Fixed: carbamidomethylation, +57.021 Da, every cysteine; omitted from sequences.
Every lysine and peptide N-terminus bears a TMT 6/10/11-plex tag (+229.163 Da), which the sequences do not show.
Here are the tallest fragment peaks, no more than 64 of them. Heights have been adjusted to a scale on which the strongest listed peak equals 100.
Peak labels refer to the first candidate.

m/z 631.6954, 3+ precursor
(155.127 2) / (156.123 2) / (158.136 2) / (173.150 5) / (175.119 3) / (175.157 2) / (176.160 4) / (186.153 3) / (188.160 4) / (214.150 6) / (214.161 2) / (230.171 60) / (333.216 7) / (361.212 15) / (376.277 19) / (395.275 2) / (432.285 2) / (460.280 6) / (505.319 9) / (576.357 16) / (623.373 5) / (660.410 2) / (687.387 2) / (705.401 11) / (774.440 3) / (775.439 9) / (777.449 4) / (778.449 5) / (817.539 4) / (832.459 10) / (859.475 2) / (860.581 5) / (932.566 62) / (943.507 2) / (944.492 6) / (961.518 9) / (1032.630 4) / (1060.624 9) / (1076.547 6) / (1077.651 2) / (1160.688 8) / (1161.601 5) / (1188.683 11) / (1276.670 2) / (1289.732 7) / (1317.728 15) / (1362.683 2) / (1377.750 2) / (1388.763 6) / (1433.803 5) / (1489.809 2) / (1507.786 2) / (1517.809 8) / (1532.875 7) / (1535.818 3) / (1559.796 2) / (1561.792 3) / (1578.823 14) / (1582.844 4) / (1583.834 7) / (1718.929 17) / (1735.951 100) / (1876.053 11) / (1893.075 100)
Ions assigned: 376.277 y1 +K, 505.319 y2 +E, 576.357 y3 +A, 705.401 y4 +E, 961.518 y6 +QQ, 1076.547 y7 +D, 1433.803 y8 +K, 1532.875 y9 +V, 361.212 b1 +M, 460.280 b2 +V, 817.539 b3 +K, 932.566 b4 +D, 1060.624 b5 +Q, 1188.683 b6 +Q, 1317.728 b7 +E, 1388.763 b8 +A, 1517.809 b9 +E, 687.387 y4-18, 943.507 y6-18, 944.492 y6-17, 333.216 a1, 432.285 a2, 1032.630 a5, 1160.688 a6, 1289.732 a7, 1489.809 a9, 1893.075 p, 230.171 tag ion
Rank 1: MVKDQQEAEK - confident, 99%
Modifications: only the fixed ones
Precursor error: -0.1 ppm
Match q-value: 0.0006
Taxon: Homo sapiens
Order not shown by the fragments: none

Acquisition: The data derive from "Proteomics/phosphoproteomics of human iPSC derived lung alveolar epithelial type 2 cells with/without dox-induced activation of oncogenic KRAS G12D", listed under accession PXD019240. The origin of the sample is Homo sapiens. Digest: trypsin. Run on Q Exactive HF-X. Fragment m/z values are singly charged equivalents where a charge could be assigned, and as recorded otherwise.